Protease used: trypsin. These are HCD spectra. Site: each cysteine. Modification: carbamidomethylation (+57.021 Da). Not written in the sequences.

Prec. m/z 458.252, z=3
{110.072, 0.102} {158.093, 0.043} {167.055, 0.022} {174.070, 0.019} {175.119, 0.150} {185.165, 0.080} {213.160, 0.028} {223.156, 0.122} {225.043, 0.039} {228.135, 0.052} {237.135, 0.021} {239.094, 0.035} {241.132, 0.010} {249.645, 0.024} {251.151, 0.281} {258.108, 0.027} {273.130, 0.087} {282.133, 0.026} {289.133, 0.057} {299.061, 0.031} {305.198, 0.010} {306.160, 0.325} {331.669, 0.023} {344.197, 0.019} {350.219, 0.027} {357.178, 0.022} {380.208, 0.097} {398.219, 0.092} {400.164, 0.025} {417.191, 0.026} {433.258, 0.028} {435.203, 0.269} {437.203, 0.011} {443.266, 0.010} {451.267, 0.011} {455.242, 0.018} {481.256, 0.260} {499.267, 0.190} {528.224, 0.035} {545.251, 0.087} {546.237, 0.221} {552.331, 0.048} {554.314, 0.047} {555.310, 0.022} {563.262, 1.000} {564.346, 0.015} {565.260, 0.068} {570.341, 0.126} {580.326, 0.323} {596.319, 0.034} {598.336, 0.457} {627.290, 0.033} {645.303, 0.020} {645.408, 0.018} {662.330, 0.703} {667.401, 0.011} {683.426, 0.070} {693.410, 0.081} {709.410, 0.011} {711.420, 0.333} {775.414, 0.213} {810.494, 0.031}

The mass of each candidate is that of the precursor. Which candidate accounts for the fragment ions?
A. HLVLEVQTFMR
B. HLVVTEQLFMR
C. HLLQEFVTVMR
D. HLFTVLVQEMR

Candidate D.

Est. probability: 0.99
What each peak is:
110.072	imm(H)
158.093	y1-17
175.119	y1
185.165	VL-28 internal
213.160	VL internal
223.156	a2
228.135	VQ internal
241.132	b4-18^2+
251.151	b2
258.108	QE internal
273.130	y4-18^2+
282.133	y4^2+
289.133	y2-17
306.160	y2
331.669	y5^2+
357.178	VQE internal
380.208	b3-18
398.219	b3
417.191	y3-18
435.203	y3
481.256	b4-18
499.267	b4
545.251	y4-18
546.237	y4-17
563.262	y4
570.341	a5
580.326	b5-18
598.336	b5
645.303	y5-17
662.330	y5
683.426	a6
693.410	b6-18
711.420	b6
775.414	y6
810.494	b7